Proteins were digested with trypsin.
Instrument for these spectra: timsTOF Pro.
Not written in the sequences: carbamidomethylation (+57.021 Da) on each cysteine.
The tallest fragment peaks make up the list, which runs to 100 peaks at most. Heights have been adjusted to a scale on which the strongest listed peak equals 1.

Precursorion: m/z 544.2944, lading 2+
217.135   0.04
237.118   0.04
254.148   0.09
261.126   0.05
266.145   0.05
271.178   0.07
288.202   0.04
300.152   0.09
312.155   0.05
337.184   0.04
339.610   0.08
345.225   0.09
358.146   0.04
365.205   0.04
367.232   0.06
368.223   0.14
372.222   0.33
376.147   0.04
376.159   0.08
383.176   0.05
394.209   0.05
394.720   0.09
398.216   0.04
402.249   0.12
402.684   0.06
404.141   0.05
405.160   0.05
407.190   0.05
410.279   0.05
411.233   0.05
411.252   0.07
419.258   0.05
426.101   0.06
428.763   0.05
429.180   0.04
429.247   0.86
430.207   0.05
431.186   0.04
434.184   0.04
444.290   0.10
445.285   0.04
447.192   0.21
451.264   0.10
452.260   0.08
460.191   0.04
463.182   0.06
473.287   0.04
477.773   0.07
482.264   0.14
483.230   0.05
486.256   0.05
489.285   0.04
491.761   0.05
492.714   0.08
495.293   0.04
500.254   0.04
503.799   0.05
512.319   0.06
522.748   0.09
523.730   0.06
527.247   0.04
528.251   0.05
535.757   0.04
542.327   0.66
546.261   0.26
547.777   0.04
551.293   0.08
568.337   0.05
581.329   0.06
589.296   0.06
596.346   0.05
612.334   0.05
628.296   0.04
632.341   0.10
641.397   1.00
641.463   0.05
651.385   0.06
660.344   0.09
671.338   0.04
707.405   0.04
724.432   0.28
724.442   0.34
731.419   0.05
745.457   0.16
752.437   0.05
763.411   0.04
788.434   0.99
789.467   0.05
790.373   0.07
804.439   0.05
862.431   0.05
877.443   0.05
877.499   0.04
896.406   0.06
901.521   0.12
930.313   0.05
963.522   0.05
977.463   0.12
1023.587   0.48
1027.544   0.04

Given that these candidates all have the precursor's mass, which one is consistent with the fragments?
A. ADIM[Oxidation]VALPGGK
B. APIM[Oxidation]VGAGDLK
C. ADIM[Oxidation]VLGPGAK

C, namely ADIM[Oxidation]VLGPGAK. Ion matches (b and y): 9 for A, 0 for B and 11 for C.

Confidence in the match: 99%
Ions assigned: [(372.222, "y4+"), (429.247, "y5+"), (542.327, "y6+"), (641.397, "y7+"), (788.434, "y8+"), (394.720, "y8++"), (901.521, "y9+"), (451.264, "y9++"), (300.152, "b3+"), (447.192, "b4+"), (546.261, "b5+"), (724.432, "y8-CH4SO+"), (500.254, "y10-NH3++"), (429.180, "b4-H2O+"), (482.264, "b5-CH4SO+"), (528.251, "b5-H2O+"), (261.126, "internal IM[Oxidation]"), (367.232, "internal VLGP")]